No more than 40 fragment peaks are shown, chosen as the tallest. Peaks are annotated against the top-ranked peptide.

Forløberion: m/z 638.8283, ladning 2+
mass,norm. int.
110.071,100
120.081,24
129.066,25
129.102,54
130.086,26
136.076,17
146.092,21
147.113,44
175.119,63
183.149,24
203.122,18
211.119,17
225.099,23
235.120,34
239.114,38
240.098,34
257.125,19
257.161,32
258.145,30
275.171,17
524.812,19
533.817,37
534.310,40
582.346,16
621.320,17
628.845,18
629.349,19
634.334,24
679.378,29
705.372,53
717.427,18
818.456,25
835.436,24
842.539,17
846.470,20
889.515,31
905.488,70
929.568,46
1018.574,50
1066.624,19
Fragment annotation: y1 +K (147.113) | y8 (835.436) | y1-H2O (129.102) | y1-NH3 (130.086)
Possible sequences: {"LGGDVSC[Carbamidomethyl]LVAGTK": 0.60}
Probably mixed in: QQISLATQMVR/2 at m/z 637.85, with y1 (175.119) | b2 (257.125) | y5 (634.334) | y6 (705.372) | y7 (818.456) | y8 (905.488) | y9 (1018.574)

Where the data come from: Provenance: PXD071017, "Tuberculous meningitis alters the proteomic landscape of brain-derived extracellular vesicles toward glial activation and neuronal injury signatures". This sample is of Oryctolagus cuniculus origin. Sample details: material: brain-derived extracellular vesicles. The proteins underwent trypsin digestion. Data acquired on Orbitrap Exploris 240.